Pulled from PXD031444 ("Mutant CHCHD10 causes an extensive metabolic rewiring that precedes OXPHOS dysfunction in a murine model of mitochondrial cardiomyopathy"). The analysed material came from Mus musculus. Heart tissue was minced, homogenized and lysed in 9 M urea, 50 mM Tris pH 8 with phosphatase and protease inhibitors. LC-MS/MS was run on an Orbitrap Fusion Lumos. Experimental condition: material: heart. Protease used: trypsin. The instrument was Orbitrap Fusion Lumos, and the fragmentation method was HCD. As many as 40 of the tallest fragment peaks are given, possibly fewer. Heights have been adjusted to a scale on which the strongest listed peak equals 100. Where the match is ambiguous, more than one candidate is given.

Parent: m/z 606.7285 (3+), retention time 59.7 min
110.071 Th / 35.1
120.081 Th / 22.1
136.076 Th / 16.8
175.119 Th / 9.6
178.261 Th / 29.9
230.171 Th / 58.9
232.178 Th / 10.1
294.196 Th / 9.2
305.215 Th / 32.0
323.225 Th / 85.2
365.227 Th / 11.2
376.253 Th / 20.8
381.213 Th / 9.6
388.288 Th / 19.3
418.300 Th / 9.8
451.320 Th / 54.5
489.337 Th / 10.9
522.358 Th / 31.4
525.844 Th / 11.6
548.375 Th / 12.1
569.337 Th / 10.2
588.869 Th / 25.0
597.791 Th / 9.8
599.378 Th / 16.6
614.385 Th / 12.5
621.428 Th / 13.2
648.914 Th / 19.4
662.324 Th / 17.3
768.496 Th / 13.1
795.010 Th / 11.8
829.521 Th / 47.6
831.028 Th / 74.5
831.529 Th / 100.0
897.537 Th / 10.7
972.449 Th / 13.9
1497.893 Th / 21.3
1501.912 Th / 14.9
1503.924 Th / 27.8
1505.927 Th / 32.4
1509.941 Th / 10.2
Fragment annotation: {"451.320": "y1 +K[TMTpro]", "522.358": "y2 +A", "621.428": "y3 +V", "768.496": "y4 +F", "897.537": "y5 +E", "376.253": "b1 +[TMTpro]-A", "489.337": "b2 +L", "525.844": "b4²⁺ +K[TMTpro]E", "599.378": "b5²⁺ +F", "648.914": "b6²⁺ +V", "120.081": "immonium F", "305.215": "cleaved tag"}
Peptide: [TMTpro]-ALK[TMTpro]EFVAK[TMTpro]
ID confidence: firm, 99%
PTMs: a TMTpro tag on the N-terminus, a TMTpro tag on K3 and a TMTpro tag on K8 | Formula: C67[13C]21H147N13[15N]6O20 | Calculated mass: 1817.1596 Da | From protein: NEDD8-activating enzyme E1 regulatory subunit (Nae1, Q8VBW6) | Taxon: Mus musculus | Precursor neutral mass: 1817.164 Da